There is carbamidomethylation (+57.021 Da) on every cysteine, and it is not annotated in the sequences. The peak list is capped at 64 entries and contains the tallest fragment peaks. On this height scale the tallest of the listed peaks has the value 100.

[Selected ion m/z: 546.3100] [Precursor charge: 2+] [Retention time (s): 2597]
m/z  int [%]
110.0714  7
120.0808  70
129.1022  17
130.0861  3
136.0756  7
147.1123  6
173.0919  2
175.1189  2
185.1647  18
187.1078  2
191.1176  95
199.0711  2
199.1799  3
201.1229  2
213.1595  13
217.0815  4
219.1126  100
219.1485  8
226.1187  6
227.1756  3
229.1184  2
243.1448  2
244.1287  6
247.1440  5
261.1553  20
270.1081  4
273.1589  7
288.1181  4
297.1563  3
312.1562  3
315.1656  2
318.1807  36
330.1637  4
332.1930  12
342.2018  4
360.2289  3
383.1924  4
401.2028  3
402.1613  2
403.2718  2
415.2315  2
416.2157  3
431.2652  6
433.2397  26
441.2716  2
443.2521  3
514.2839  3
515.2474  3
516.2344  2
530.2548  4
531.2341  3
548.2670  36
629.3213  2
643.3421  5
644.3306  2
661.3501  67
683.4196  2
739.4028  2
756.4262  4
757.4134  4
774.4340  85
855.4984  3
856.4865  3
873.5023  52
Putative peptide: AFVLLDTANK - 0.99
Modified residues: none
Monoisotopic mass: 1090.6023 Da
Error: +2.9 ppm
Intensity explained: 93%
Bond coverage: 8 of 9
Organism: Homo sapiens
Observed mass: 1090.605 Da
Annotation: 120.0808 (imm(F)), 129.1022 (y1-H2O), 130.0861 (y1-NH3), 147.1123 (y1), 173.0919 (int. TA), 185.1647 (int. VL-CO), 191.1176 (a2), 199.0711 (int. DT-H2O), 199.1799 (int. LL-CO), 201.1229 (int. LD-CO), 213.1595 (int. VL), 217.0815 (int. DT), 219.1126 (b2), 219.1485 (int. FV-CO), 227.1756 (int. LL), 229.1184 (int. LD), 243.1448 (y2-H2O), 244.1287 (y2-NH3), 247.1440 (int. FV), 261.1553 (y2), 270.1081 (int. DTA-H2O), 288.1181 (int. DTA), 312.1562 (int. LDT-H2O), 315.1656 (y3-NH3), 318.1807 (b3), 330.1637 (int. LDT), 332.1930 (y3), 342.2018 (int. LLD), 360.2289 (int. FVL), 401.2028 (int. LDTA), 402.1613 (int. DTAN), 403.2718 (a4), 415.2315 (y4-H2O), 416.2157 (y4-NH3), 431.2652 (b4), 433.2397 (y4), 441.2716 (int. VLLD), 443.2521 (int. LLDT), 530.2548 (y5-H2O), 548.2670 (y5), 643.3421 (y6-H2O), 644.3306 (y6-NH3), 661.3501 (y6), 756.4262 (y7-H2O), 757.4134 (y7-NH3), 774.4340 (y7), 855.4984 (y8-H2O), 873.5023 (y8)

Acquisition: The biological material was derived from Homo sapiens. Ions fragmented via HCD.